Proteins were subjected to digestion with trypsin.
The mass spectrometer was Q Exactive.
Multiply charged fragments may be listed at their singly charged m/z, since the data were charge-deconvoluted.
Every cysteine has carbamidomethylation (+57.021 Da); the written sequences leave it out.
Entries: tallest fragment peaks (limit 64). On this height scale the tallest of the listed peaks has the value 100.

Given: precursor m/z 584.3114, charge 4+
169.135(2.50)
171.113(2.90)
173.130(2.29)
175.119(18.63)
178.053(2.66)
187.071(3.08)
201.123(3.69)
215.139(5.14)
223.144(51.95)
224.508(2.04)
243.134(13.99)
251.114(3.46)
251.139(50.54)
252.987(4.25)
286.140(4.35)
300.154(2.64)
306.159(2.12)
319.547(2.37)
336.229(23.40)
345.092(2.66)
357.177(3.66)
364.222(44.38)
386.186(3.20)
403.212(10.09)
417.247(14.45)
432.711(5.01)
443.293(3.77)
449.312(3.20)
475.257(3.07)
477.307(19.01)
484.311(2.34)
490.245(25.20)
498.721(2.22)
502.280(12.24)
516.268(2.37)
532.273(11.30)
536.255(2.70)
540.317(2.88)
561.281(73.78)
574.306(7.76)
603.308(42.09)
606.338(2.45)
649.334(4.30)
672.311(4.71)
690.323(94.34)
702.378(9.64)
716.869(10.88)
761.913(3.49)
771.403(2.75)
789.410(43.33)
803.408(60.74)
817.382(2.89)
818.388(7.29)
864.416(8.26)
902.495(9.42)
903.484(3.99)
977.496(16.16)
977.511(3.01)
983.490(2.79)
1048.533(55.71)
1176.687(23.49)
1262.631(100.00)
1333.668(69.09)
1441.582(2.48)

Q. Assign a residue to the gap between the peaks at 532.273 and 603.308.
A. The step is 71.035; alanine (A) has residue mass 71.037 and matches it.

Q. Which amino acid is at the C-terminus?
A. Residue: arginine (R).

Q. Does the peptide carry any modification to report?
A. No.

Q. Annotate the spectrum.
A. 171.11 internal AV, 173.13 internal LS-CO, 175.12 y1, 187.07 internal DA, 201.12 internal LS, 215.14 internal EI-CO, 243.13 internal EI, 286.14 internal AVD, 300.15 internal ADL, 357.18 internal AVDA, 417.25 y3, 432.71 b7 2+, 532.27 y4, 574.31 b10 2+, 603.31 y5, 702.38 y6, 716.87 b13 2+, 771.40 y7-H2O, 789.41 y7, 864.42 b7, 902.50 y8, 977.50 b8, 1048.53 b9, 1262.63 b11, 1333.67 b12

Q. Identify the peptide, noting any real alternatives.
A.
#1 CHRPLAEIAVDAVLSVADLER - 0.99

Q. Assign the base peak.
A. That's b11 at m/z 1262.631, in other words the first 11 residues (CHRPLAEIAVD), charge 1+.